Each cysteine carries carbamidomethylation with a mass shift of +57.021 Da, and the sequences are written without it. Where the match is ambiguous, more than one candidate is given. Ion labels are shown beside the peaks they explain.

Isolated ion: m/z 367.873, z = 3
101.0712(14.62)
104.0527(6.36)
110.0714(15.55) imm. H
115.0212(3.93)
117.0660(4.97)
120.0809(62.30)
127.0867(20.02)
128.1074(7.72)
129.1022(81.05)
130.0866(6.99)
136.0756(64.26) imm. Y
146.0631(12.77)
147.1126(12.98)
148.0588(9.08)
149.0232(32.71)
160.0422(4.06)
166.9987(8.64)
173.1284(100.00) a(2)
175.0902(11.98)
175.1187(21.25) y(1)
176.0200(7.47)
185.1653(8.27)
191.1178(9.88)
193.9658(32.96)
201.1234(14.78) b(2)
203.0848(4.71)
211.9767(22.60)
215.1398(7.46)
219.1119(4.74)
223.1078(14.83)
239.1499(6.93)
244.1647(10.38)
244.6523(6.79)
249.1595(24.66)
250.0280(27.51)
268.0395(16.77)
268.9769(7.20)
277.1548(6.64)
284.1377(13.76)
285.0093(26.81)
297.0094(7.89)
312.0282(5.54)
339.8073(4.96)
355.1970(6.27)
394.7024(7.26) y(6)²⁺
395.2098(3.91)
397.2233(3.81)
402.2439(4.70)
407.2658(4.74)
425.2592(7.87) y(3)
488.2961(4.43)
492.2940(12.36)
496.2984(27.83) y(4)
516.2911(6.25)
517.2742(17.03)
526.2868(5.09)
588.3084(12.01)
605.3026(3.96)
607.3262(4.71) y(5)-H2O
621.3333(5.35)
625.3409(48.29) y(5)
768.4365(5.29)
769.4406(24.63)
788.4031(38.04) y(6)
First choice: TVIYEAHLR (99%)
Share of listed intensity explained: 33%; Neutral mass: 1100.597 Da; Residues the ladder does not order: T1-V2, H7-L8

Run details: The proteins had been digested by trypsin. For these measurements the instrument was Orbitrap Fusion. The peak lists were processed by MaxQuant, which moves fragments of known charge to their 1+ m/z.